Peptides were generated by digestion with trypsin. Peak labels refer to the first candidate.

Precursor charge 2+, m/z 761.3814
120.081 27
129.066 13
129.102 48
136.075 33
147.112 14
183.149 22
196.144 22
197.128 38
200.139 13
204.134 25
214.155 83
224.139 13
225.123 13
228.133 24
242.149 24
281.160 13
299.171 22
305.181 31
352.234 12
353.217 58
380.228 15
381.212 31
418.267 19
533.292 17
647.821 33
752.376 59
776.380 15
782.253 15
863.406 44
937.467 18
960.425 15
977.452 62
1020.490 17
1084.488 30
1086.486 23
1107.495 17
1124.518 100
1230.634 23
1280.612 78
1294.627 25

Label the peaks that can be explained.
y10 1124.518, a2 214.155, y12 1280.612, y9 977.452, parent-H2O++ 752.376, y1-H2O 129.102, y8 863.406, b4-NH3 381.212, y3 305.181, F immonium 120.081, y2 204.134, b2 242.149, b10-H2O 1086.486, b3 299.171, y4 418.267, y5 533.292, y10-NH3 1107.495, y7 776.380, y9-NH3 960.425, b4-H2O 380.228, y1 147.112, b2-NH3 225.123, b2-H2O 224.139, b3-H2O 281.160

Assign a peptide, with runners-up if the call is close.
QIGVFNSNEDLTGK (almost certain, 99%)

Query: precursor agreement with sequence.
Calc. m/z 761.3808, error +0.8 ppm.

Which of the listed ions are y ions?
y1, y2, y3, y4, y5, y7, y8, y9, y10 and y12.

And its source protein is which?
Calcium-transporting ATPase (SMACR_04583, A0A8S8ZYZ3), residues 627 to 640.

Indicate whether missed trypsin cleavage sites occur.
No, none.